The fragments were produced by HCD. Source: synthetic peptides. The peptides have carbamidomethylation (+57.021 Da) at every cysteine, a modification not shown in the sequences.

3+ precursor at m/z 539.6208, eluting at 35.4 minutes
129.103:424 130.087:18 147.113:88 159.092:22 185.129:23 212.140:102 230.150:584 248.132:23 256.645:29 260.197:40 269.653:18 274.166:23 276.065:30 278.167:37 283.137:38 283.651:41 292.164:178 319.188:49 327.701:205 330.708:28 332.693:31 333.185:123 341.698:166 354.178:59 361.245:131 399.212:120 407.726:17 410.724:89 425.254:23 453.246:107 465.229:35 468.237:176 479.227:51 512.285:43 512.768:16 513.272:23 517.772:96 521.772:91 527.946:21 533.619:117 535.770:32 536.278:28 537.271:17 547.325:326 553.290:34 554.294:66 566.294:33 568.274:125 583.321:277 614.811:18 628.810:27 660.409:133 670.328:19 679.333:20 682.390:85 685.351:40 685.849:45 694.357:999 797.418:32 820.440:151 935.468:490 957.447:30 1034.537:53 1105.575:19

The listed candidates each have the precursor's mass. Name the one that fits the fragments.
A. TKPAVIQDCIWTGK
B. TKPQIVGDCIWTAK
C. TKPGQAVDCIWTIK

Which one? C, TKPGQAVDCIWTIK. Number of matched b and y ions: 3 for A, 3 for B and 30 for C.

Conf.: 99%
Ion assignments: 129.103 y1-H2O, 130.087 y1-NH3, 147.113 y1, 159.092 imm(W), 212.140 b2-H2O, 230.150 b2, 248.132 b5-NH3^2, 256.645 b5^2, 260.197 y2, 274.166 y4^2, 276.065 DC internal, 283.651 b6-NH3^2, 292.164 b6^2, 330.708 y5^2, 332.693 b7-H2O^2, 333.185 b7-NH3^2, 341.698 b7^2, 354.178 PGQA internal, 361.245 y3, 399.212 b8^2, 410.724 y6^2, 453.246 PGQAV internal, 468.237 y7^2, 479.227 b9^2, 512.285 b5, 517.772 y8^2, 533.619 parent-H2O^3, 535.770 b10^2, 547.325 y4, 553.290 y9^2, 566.294 b6-NH3, 568.274 PGQAVD internal, 583.321 b6, 628.810 b11^2, 660.409 y5, 670.328 b12-H2O^2, 679.333 b12^2, 682.390 b7, 685.351 y12-H2O^2, 685.849 y12-NH3^2, 694.357 y12^2, 797.418 b8, 820.440 y6, 935.468 y7, 957.447 b9, 1034.537 y8, 1105.575 y9